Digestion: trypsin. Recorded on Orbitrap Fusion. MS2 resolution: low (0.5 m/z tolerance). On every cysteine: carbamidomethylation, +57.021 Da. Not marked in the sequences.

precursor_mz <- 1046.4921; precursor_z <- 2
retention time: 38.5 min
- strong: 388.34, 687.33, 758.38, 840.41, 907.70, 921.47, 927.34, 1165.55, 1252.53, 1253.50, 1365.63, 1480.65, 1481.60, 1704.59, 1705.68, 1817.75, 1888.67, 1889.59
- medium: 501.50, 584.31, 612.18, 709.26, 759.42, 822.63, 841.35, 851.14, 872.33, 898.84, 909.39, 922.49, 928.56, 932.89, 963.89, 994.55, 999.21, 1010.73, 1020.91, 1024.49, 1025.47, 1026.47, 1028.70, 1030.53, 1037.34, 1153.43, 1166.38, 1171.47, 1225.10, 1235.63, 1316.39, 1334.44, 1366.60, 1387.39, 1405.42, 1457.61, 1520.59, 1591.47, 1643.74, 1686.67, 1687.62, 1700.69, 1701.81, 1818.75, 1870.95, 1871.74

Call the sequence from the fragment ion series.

Precursor neutral mass is 2090.970 Da (m/z 1046.4921, charge state 2+).

y ladder, starting at 19.018 for water plus a proton, read from the C-terminus:
y? 388.34: +369.32 = an unassigned stretch
y? 687.33: +298.99 = maybe L/I + W; order not shown
y? 758.38: +71.05 = A
y? 921.47: +163.09 = Y
y? 1165.55: +244.08 = maybe D + E, or F + P, or L/I + M, or M(+15.99) + P; order not shown
y? 1252.53: +86.98 = S
y? 1365.63: +113.10 = L/I
y? 1480.65: +115.02 = D
y? 1643.74: +163.09 = Y
y? 1700.69: +56.95 = G
Whole peptide (MH+) minus the last y ion: 391.29 = an unassigned stretch

In the b series, reading runs from the N-terminus and begins at a proton (1.007):
b? 612.18: +611.17 = an unassigned stretch
b? 840.41: +228.23 = maybe D + L/I, or E + V, or M + P, or N + N; order not shown
b? 927.34: +86.93 = S
b? 1171.47: +244.13 = maybe D + E, or F + P, or L/I + M, or M(+15.99) + P; order not shown
b? 1334.44: +162.97 = Y
b? 1405.42: +70.98 = A
b? 1520.59: +115.17 = D
b? 1591.47: +70.88 = A
b? 1704.59: +113.12 = L/I
b? 1817.75: +113.16 = L/I
b? 1888.67: +70.92 = A
Mass difference, last b ion to MH+ minus H2O: 185.30 = maybe A + N, or G + K/Q; order not shown

Sequence with mass gaps: [391.29 Da]GYDLS[244.13 Da]YADALLA[185.30 Da]. Leu and Ile weigh the same, so both are written L.

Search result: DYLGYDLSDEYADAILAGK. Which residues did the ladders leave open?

DYL weighs 391.174, for the gap of 391.29.
DE weighs 244.070, for the gap of 244.13.
GK weighs 185.116, for the gap of 185.30.
Whole peptide: calculated 2090.968 Da, measured 2090.970.

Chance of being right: 0.99
Peak assignments:
- y4, 388.34
- a5, 584.31
- b5, 612.18
- y7, 687.33
- b6-H2O, 709.26
- y8, 758.38
- y8 isotope, 759.42
- y15^2, 822.63
- b7, 840.41
- b7 isotope, 841.35
- y16^2, 851.14
- y17^2, 907.70
- b8-H2O, 909.39
- y9, 921.47
- y9 isotope, 922.49
- b8, 927.34
- b9-H2O, 1024.49
- precursor-H2O^2, 1037.34
- b10-H2O, 1153.43
- y11, 1165.55
- y11 isotope, 1166.38
- b10, 1171.47
- y12-NH3, 1235.63
- y12, 1252.53
- y12 isotope, 1253.50
- b11-H2O, 1316.39
- b11, 1334.44
- y13, 1365.63
- y13 isotope, 1366.60
- b12, 1405.42
- y14, 1480.65
- y14 isotope, 1481.60
- b13, 1520.59
- b14, 1591.47
- y15, 1643.74
- b15-H2O, 1686.67
- b15-H2O isotope, 1687.62
- y16, 1700.69
- y16 isotope, 1701.81
- b15, 1704.59
- b15 isotope, 1705.68
- b16, 1817.75
- b16 isotope, 1818.75
- b17, 1888.67
- b17 isotope, 1889.59